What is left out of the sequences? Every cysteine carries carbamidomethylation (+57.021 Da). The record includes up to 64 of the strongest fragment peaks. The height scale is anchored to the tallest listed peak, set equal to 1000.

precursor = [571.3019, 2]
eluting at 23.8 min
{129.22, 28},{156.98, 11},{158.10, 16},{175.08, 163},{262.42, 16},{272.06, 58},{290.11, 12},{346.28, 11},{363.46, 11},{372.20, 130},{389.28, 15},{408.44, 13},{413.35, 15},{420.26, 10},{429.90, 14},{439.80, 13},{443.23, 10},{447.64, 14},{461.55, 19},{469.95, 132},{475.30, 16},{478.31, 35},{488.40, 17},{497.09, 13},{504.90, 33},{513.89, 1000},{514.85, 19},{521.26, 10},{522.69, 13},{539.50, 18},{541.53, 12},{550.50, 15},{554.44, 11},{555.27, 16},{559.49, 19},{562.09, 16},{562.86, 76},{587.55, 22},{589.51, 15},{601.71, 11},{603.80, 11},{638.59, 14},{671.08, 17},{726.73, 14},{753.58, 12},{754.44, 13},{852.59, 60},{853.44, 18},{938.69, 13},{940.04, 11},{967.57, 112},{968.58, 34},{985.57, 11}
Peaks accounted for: 175.08 [y(1) +R] | 587.55 [y(5)] | 478.31 [y(8) 2+ +PDR] | 513.89 [y(9) 2+ +A] | 852.59 [b(8)] | 967.57 [b(9) +D] | 272.06 [y(2)-H2O] | 504.90 [y(9)-H2O 2+] | 372.20 [y(3)-NH3 or y(6) 2+] | 853.44 [b(8) isotope] | 968.58 [b(9) isotope]
What it could be:
1. DAPDRVVVDR | 99%
Modifications: none; Matched intensity: 68%; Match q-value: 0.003; Neutral mass: 1140.589 Da; Order not shown by the fragments: P3-R5

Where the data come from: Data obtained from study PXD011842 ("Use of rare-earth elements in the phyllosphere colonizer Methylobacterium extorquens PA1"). Species of origin: Methylorubrum extorquens PA1. Conditions of this sample: strain: PA1; material: bacterial cells; setting: in planta (Arabidopsis thaliana phyllosphere). Proteins were cut into peptides with trypsin. Run on Orbitrap Fusion, fragmented with HCD. Fragment m/z values are accurate only to about 0.5.